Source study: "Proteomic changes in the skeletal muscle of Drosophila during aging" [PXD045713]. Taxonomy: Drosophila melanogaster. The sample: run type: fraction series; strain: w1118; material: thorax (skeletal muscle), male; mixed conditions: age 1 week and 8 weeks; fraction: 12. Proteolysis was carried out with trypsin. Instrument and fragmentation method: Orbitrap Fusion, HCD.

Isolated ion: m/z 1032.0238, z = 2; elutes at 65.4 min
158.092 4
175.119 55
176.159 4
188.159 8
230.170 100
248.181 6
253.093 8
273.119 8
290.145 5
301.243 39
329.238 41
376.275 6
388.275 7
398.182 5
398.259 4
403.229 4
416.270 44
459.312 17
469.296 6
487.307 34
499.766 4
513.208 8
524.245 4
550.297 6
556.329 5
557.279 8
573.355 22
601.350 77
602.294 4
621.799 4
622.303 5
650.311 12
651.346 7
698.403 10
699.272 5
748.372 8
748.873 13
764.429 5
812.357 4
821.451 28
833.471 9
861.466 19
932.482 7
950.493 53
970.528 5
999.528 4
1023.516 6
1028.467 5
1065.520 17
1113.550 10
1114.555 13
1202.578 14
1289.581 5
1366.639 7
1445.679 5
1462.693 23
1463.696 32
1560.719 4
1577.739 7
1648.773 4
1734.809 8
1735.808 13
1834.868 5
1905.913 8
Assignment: [TMT6plex]-VSANPYHDEGLTFIDR - 0.99
Modifications: a TMT 6/10/11-plex tag on the N-terminus
Share of listed intensity explained: 89%
Bond coverage: 15 of 15
Precursor neutral mass: 2062.033 Da
Assignments: 230.170: cleaved tag; 601.350: b4; 175.119: y1; 950.493: y8; 416.270: b2; 329.238: b1; 301.243: a1; 487.307: b3; 1463.696: y12 iso1; 821.451: y7; 1462.693: y12; 573.355: a4; 861.466: b6; 1065.520: y9; 459.312: a3; 1202.578: y10; 748.873: b12-H2O^2 iso1; 1735.808: y15 iso1; 1114.555: b8 iso1; 650.311: b10^2; 698.403: b5; 1113.550: b8; 833.471: a6; 273.119: y2-NH3; 513.208: int PYHD; 253.093: int HD; 557.279: b8^2; 748.372: b12-H2O^2; 1734.809: y15; 388.275: a2; 932.482: y8-H2O; 651.346: y5; 1023.516: p-NH3^2; 469.296: b3-H2O; 550.297: y4; 699.272: int PYHDEG; 764.429: y6; 622.303: b9^2 iso1; 290.145: y2; 398.182: int PYH; 1445.679: y12-NH3; 398.259: b2-H2O; 621.799: b9^2; 403.229: y3; 158.092: y1-NH3